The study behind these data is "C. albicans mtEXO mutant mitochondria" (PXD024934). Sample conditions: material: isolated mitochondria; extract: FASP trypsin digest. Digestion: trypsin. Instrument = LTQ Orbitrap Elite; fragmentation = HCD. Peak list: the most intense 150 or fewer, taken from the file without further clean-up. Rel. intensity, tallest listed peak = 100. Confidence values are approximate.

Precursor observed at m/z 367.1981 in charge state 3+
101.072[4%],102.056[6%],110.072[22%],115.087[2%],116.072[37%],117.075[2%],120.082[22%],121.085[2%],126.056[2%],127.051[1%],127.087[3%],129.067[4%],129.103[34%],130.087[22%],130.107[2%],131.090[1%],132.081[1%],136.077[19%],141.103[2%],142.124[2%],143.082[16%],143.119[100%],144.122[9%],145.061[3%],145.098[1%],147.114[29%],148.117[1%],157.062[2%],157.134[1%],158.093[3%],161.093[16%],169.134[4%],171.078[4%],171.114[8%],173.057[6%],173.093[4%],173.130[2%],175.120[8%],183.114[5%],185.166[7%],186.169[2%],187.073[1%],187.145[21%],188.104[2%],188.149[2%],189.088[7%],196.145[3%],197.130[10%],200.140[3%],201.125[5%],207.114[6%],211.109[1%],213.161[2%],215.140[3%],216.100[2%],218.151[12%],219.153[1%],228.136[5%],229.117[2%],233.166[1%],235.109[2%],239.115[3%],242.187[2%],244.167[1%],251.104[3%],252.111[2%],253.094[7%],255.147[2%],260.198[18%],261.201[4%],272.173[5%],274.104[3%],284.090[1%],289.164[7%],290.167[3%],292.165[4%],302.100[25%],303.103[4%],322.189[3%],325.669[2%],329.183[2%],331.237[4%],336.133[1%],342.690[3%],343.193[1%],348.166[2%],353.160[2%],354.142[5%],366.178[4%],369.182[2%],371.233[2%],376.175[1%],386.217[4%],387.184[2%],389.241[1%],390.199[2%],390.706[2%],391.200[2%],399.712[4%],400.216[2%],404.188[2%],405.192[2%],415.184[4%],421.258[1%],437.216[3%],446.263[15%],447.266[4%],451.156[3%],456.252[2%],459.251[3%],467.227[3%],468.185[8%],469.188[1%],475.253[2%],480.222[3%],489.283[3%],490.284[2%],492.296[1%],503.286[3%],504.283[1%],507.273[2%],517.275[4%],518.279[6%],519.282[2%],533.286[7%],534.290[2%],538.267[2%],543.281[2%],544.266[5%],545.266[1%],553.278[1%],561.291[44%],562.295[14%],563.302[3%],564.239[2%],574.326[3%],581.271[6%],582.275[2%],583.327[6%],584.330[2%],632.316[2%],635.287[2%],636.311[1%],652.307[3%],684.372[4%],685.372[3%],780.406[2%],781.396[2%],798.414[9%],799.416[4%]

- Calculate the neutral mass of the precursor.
  (m/z − 1.00728) × 3 = 1098.572 Da.

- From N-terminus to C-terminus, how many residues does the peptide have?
  Length: 10 residues.

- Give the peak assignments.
  147.114 y1
218.151 y2
331.237 y3
446.263 y4
583.327 y5
292.165 y5^2+
684.372 y6
342.690 y6^2+
798.414 y7
399.712 y7^2+
456.252 y8^2+
189.088 b2
129.103 y1-H2O
130.087 y1-NH3
200.140 y2-H2O
201.125 y2-NH3
780.406 y7-H2O
781.396 y7-NH3
390.706 y7-H2O^2+
391.200 y7-NH3^2+
171.078 b2-H2O
636.311 b6-H2O
376.175 b7-H2O^2+
161.093 a2
329.183 internal-TIN
336.133 internal-THD-H2O
353.160 internal-NTH
354.142 internal-THD
366.178 internal-HDL
437.216 internal-HDLA
467.227 internal-THDL
468.185 internal-NTHD
110.072 Imm-H
130.107 y1-H2O isotope
131.090 y1-NH3 isotope
148.117 y1 isotope
219.153 y2 isotope
343.193 y6^2+ isotope
400.216 y7^2+ isotope
447.266 y4 isotope
469.188 internal-NTHD isotope
584.330 y5 isotope
685.372 y6 isotope
799.416 y7 isotope

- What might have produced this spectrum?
  STINTHDLAK (0.99)